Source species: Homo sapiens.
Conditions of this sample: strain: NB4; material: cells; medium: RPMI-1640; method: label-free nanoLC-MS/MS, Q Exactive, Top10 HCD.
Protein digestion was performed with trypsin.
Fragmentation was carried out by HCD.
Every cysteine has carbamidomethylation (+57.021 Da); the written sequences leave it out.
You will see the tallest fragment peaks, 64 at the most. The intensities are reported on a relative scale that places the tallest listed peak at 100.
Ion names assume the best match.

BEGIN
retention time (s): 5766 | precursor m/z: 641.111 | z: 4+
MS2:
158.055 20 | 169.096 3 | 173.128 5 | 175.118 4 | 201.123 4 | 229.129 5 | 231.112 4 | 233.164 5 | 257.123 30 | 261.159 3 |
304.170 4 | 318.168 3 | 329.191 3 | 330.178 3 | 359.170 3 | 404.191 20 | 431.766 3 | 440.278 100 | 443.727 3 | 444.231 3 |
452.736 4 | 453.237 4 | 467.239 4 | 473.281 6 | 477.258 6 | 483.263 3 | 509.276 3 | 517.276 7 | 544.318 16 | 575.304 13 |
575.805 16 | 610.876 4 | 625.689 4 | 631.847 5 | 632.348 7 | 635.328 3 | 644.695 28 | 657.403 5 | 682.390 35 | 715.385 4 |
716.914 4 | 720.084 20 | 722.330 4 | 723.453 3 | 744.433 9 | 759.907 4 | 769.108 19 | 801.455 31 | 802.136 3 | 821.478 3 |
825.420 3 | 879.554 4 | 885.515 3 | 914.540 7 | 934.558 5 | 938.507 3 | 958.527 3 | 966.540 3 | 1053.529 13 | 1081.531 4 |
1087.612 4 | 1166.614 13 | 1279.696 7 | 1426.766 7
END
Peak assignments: [(175.118, "y1 +R"), (329.191, "y3 +PG"), (879.554, "y8"), (440.278, "y8(2+)"), (610.876, "y11(2+) +IID"), (716.914, "y13(2+) +PD"), (625.689, "y17(3+)"), (966.540, "y18(2+) +G"), (644.695, "y18(3+)"), (682.390, "y19(3+) +I"), (720.084, "y20(3+) +I"), (769.108, "y21(3+) +F"), (802.136, "y22(3+) +V"), (158.055, "b1 +[Carbamyl]-N"), (257.123, "b2 +V"), (404.191, "b3 +F"), (517.276, "b4 +I"), (431.766, "y8-NH3(2+)"), (229.129, "a2"), (169.096, "internal PA"), (233.164, "internal FI-CO"), (261.159, "internal FI")]
Assignment: [Carbamyl]-NVFIIGATNRPDIIDPAILRPGR
Chance of being right: 0.99
Not ruled out: none
Monoisotopic mass: 2560.4238 Da
Bond coverage: 11 of 22
Protein match: Transitional endoplasmic reticulum ATPase (VCP, P55072)
Species: Homo sapiens